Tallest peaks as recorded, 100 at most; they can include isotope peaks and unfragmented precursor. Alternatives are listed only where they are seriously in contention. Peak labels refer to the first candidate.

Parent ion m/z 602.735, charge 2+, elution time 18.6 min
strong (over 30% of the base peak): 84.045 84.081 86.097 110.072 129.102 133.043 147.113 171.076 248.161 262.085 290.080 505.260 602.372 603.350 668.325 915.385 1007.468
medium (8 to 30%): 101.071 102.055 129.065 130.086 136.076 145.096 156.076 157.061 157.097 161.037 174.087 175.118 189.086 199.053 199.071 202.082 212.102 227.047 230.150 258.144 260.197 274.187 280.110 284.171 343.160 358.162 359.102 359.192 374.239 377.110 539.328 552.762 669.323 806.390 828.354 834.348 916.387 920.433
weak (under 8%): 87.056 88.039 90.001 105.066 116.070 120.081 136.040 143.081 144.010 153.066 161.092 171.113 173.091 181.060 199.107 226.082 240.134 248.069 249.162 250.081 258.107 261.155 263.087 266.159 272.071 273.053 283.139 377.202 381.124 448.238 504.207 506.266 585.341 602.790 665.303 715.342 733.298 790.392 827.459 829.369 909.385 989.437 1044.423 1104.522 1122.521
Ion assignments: 147.113 [y1], 248.161 [y2], 377.202 [y3], 448.238 [y4], 505.260 [y5], 668.325 [y6], 828.354 [y7], 915.385 [y8], 1044.423 [y9], 290.080 [b2], 377.110 [b3], 129.102 [y1-H2O], 130.086 [y1-NH3], 230.150 [y2-H2O], 359.192 [y3-H2O], 272.071 [b2-H2O], 359.102 [b3-H2O], 133.043 [a1], 262.085 [a2], 258.107 [internal GAE], 381.124 [internal C(cam)YG], 84.045 [imm. E-H2O], 84.081 [imm. K-NH3], 102.055 [imm. E], 136.076 [imm. Y], 249.162 [y2 13C], 263.087 [a2 13C], 506.266 [y5 13C], 669.323 [y6 13C], 916.387 [y8 13C]
Ranking: {"C(cam)ESC(cam)YGAETK": 0.99}
Formula: C47H73N13O20S2; Calculated monoisotopic mass: 1203.4536 Da; Share of listed intensity explained: 45%; Cleavages seen: 9 of 9; Protein match: Endoplasmic reticulum-Golgi intermediate compartment protein 3 (MEDL_3341, A0A8S3PXU0); Protein positions: 147-156; Organism: Mytilus edulis; Neutral mass: 1203.455 Da; Stretches of unproven order: none

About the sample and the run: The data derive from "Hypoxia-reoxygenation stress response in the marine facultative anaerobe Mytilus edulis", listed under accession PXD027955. Organism(s): Mytilus edulis. Digestion was done with trypsin. Note that the instrument was Q Exactive.